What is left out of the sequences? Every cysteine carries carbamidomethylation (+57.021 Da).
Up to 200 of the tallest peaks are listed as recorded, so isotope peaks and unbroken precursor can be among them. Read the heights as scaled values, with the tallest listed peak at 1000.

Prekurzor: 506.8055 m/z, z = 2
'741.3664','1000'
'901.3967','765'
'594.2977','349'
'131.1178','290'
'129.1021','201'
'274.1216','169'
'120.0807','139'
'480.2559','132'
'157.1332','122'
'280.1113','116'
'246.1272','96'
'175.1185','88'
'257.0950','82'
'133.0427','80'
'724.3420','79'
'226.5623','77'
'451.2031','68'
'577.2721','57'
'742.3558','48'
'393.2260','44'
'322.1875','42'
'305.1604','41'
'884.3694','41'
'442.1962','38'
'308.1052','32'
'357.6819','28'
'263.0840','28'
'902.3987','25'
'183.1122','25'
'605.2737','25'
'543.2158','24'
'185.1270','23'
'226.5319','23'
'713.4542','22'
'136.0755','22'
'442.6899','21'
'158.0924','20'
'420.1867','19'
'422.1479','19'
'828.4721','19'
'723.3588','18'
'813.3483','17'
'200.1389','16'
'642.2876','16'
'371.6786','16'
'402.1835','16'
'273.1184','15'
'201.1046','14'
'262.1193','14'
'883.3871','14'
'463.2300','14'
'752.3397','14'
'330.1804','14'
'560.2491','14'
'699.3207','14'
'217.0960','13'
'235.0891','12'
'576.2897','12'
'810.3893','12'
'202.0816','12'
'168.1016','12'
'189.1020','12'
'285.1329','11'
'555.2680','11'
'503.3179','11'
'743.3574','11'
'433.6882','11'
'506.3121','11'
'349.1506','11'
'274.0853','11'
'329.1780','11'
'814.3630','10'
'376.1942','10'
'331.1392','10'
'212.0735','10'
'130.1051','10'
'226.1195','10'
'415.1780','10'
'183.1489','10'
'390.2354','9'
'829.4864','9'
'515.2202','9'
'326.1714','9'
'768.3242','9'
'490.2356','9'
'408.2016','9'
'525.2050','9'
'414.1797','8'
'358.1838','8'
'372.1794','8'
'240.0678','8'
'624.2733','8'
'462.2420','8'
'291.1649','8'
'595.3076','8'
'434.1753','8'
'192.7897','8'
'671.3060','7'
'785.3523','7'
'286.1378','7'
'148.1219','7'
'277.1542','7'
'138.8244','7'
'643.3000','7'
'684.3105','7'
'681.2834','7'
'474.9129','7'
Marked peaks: 129.1021: y1-H2O+, 157.1332: a2+, 185.1270: b2+, 713.4542: y7+, 828.4721: y8+, 503.3179: y5+, 130.1051: y1-H2O+ iso1, 390.2354: y4+, 291.1649: y3+
Suggested sequence: AIDPILVGSK
Estimated probability: 30%
Could also be: something else [70%]
Measured neutral mass: 1011.596 Da

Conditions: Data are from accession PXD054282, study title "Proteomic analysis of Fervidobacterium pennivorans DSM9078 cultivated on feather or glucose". The biological source of the sample is Fervidobacterium pennivorans DSM 9078. Sample conditions: strain: DSM 9078; genome: CP003260. The proteins underwent trypsin digestion. The spectra were recorded on Orbitrap Exploris 480.